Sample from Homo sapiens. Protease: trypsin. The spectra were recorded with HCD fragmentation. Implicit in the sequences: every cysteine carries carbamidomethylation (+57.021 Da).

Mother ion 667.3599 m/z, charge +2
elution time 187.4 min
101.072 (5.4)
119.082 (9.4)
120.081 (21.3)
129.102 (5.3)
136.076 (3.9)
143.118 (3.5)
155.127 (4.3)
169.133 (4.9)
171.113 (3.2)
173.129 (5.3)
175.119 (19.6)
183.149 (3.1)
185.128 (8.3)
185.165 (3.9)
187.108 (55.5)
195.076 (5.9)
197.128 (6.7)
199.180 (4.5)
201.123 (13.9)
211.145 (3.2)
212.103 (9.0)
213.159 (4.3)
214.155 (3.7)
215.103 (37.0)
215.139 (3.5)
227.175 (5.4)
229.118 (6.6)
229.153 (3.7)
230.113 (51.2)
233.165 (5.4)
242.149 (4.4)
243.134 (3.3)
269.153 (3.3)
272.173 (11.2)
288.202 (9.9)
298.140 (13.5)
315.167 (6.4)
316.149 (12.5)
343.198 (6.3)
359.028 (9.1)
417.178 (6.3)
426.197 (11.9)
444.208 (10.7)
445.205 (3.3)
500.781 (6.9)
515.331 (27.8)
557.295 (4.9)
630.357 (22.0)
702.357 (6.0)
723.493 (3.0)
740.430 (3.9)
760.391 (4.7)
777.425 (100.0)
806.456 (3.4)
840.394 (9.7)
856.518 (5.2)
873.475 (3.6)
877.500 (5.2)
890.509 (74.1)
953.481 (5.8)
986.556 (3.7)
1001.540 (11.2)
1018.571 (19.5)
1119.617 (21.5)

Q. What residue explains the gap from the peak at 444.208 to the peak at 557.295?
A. The difference is 113.087, which corresponds to leucine or isoleucine (L/I), residue mass 113.084.

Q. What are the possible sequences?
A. DVTQIFN[Deamidated]NILR (secure, 98%)

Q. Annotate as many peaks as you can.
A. 175.12 y1 | 288.20 y2 | 515.33 y4 | 630.36 y5 | 777.43 y6 | 890.51 y7 | 1018.57 y8 | 1119.62 y9 | 215.10 b2 | 316.15 b3 | 444.21 b4 | 557.30 b5 | 760.39 y6-NH3 | 873.48 y7-NH3 | 1001.54 y8-NH3 | 298.14 b3-H2O | 426.20 b4-H2O | 187.11 a2 | 173.13 int VT-CO | 199.18 int IL-CO | 201.12 int VT | 212.10 int TQ-H2O | 214.16 int QI-CO | 227.18 int IL | 230.11 int TQ | 242.15 int QI | 343.20 int TQI | 101.07 immonium Q | 120.08 immonium F

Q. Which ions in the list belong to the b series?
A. b2, b3, b4 and b5.

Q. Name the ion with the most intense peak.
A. m/z: 777.425 | Ion: y6 | Description: the last 6 residues (FNNILR), charge 1+

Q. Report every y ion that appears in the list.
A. y1, y2, y4, y5, y6, y7, y8 and y9.